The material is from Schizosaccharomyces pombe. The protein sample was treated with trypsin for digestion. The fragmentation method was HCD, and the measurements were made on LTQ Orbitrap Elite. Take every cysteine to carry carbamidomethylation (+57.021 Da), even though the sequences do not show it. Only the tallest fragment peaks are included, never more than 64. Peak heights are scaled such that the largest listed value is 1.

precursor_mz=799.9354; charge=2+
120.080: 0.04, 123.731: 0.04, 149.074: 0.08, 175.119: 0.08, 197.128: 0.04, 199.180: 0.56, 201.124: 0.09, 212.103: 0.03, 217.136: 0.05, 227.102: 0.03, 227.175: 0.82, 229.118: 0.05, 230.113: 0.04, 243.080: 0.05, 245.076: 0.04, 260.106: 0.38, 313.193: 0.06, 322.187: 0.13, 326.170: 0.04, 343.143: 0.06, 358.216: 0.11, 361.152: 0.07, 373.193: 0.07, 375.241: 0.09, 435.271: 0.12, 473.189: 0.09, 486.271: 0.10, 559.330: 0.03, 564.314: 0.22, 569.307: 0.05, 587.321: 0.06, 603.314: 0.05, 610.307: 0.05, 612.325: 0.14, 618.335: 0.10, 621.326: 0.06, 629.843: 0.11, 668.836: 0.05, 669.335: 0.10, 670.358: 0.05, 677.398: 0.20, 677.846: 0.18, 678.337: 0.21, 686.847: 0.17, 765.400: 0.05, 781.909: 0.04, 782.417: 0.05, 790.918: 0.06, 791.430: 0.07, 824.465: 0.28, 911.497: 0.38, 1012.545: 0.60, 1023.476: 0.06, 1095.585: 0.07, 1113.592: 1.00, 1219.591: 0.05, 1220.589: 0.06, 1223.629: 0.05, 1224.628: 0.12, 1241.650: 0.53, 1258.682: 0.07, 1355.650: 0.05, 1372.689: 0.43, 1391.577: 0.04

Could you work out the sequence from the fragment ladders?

For precursor m/z 799.9354 and charge 2+: neutral mass 1597.856 Da.

y series from the C-terminal end, starting value H2O + H+ (19.018):
y1 175.119: +156.101 = R
y2 322.187: +147.068 = F
y3 435.271: +113.084 = L/I
y4 564.314: +129.043 = E
y5 677.398: +113.084 = L/I
y6 824.465: +147.067 = F
y7 911.497: +87.032 = S
y8 1012.545: +101.048 = T
y9 1113.592: +101.047 = T
y10 1241.650: +128.058 = Q
y11 1372.689: +131.039 = M
From the last y ion to the whole peptide (MH+): 226.17 = a mass that would fit L/I + L/I

We read the b series from the N-terminus, starting from a proton (1.007):
b2 227.175: +226.168 = a mass that would fit L/I + L/I
b3 358.216: +131.041 = M
b4 486.271: +128.055 = Q
b5 587.321: +101.050 = T

What the steps support is <gap 226.168>MQTTSFLELFR; they leave the rest open. L is written for L/I.

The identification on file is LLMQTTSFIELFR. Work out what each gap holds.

226.168 Da is LL, whose residues add up to 226.168.
Calculated mass 1597.854 Da; observed 1597.856 Da.

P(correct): 99%
Peaks accounted for: 175.12: y1, 322.19: y2, 435.27: y3, 564.31: y4, 677.40: y5, 824.47: y6, 911.50: y7, 1012.55: y8, 1113.59: y9, 1241.65: y10, 621.33: y10^2, 1372.69: y11, 686.85: y11^2, 227.18: b2, 358.22: b3, 486.27: b4, 587.32: b5, 1095.59: y9-H2O, 1223.63: y10-H2O, 1224.63: y10-NH3, 612.33: y10-H2O^2, 677.85: y11-H2O^2, 678.34: y11-NH3^2, 569.31: b5-H2O, 670.36: b6-H2O, 199.18: a2, 559.33: a5, 212.10: internal-QT-H2O, 230.11: internal-QT, 260.11: internal-MQ, 343.14: internal-MQT-H2O, 361.15: internal-MQT, 120.08: imm. F